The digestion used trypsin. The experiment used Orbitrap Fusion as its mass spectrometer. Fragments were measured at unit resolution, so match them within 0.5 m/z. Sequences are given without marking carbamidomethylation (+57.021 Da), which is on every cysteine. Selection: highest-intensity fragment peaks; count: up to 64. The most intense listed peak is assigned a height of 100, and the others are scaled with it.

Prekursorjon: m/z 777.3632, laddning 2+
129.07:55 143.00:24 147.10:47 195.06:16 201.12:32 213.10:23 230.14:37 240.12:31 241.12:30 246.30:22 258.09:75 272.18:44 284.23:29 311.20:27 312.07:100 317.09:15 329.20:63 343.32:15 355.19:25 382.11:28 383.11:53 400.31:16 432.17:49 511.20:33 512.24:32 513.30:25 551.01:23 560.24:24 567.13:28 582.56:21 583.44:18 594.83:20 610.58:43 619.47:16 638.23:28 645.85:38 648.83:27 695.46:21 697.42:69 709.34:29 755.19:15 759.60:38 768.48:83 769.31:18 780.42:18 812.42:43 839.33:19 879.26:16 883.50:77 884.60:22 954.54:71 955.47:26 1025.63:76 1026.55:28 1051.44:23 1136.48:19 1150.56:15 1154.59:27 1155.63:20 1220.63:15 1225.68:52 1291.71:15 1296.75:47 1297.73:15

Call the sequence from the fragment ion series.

The 2+ precursor ion, m/z 777.3632, has neutral mass 1552.712 Da.

The y ions, taken from the C-terminus, build up from water plus a proton (19.018):
y1 147.10: +128.08 = K/Q
y2 246.30: +99.20 = V
y? 432.17: +185.87 = a gap that fits W, or A + D, or E + G, or S + V (order open)
y? 560.24: +128.07 = K/Q
y? 697.42: +137.18 = H
y? 812.42: +115.00 = D
y? 883.50: +71.08 = A
y? 954.54: +71.04 = A
y? 1025.63: +71.09 = A
y? 1154.59: +128.96 = E
y? 1225.68: +71.09 = A
y? 1296.75: +71.07 = A
Taking the last y ion from MH+ leaves 256.97 = a gap that fits A + W, or C(+57.02) + P, or E + K/Q, or R + T (order open)

Stepping through the b ions from the N-terminus, beginning from a proton (1.007):
b2 258.09: +257.08 = a gap that fits A + W, or C(+57.02) + P, or E + K/Q, or R + T (order open)
b3 329.20: +71.11 = A
b4 400.31: +71.11 = A

These singly charged ions give only part of the sequence: <257.08>AAEAAADH(K/Q)<185.87>V(K/Q).

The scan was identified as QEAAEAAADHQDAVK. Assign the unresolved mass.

Gap 257.08 -> QE (257.101)
Gap 185.87 -> DA (186.064)
Whole peptide: calculated 1552.712 Da, measured 1552.712.

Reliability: 0.99
Ions assigned: 129.07: y1-H2O, 147.10: y1, 230.14: a2, 240.12: b2-H2O, 246.30: y2, 258.09: b2, 311.20: b3-H2O, 329.20: b3, 400.31: b4, 432.17: y4, 511.20: b5-H2O, 560.24: y5, 619.47: b12++, 648.83: y13++, 697.42: y6, 768.48: precursor-H2O++, 812.42: y7, 839.33: b9-H2O, 883.50: y8, 884.60: y8 isotope, 954.54: y9, 955.47: y9 isotope, 1025.63: y10, 1026.55: y10 isotope, 1154.59: y11, 1155.63: y11 isotope, 1220.63: b12-NH3, 1225.68: y12, 1296.75: y13, 1297.73: y13 isotope